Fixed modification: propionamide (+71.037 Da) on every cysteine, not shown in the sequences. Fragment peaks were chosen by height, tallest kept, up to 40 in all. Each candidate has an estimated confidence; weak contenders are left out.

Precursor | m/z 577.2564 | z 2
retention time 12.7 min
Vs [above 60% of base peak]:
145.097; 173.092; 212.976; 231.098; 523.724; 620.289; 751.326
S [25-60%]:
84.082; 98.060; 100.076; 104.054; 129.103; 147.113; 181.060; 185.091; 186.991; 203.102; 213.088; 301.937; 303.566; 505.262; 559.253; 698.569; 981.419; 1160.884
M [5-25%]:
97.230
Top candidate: ATTEMDTEQK
Probability: 0.99
Modified residues: none | Calculated mass: 1152.4969 Da | Mass error: +1.2 ppm | Share of listed intensity explained: 62%
Fragment matches: 147.113 is y1, 505.262 is y4, 620.289 is y5, 751.326 is y6, 981.419 is y8, 173.092 is b2, 129.103 is y1-18, 145.097 is a2, 185.091 is internal-TT-18, 203.102 is internal-TT, 213.088 is internal-TE-18, 231.098 is internal-TE, 84.082 is imm(K-17), 104.054 is imm(M)

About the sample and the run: Organism of origin: Bos taurus. Sample conditions: strain: German Holstein; material: kidney cortex and medulla; medium: total mixed ration, 15% crude protein. Digestion: trypsin. The measurements were made on Q Exactive HF.